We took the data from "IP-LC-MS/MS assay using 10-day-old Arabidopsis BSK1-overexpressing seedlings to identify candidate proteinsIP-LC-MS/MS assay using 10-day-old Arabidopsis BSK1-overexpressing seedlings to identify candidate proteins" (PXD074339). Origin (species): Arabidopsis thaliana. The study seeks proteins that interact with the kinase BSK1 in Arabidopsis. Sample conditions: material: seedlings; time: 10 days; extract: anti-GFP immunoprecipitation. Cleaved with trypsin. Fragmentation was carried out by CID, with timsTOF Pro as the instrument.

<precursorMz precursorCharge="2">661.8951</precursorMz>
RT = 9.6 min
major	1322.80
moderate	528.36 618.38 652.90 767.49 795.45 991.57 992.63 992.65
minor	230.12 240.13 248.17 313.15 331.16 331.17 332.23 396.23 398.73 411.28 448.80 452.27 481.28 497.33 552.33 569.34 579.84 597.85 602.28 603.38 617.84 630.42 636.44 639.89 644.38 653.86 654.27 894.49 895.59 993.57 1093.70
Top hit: SAATPKPAAPVK[+57.0215]K
Reliability: doubtful, 35%
Competing matches: anything else, leaning, 65%
Measured neutral mass: 1321.776 Da
What each peak is:
y2	332.23
y4	528.36
y7	767.49
y8	895.59
y9	992.63
y10	1093.70
y12²⁺	618.38
b4	331.16
b9	795.45
b11	991.57
b4-H2O	313.15
b12-H2O²⁺	579.84
p-H2O²⁺	652.90
p	1322.80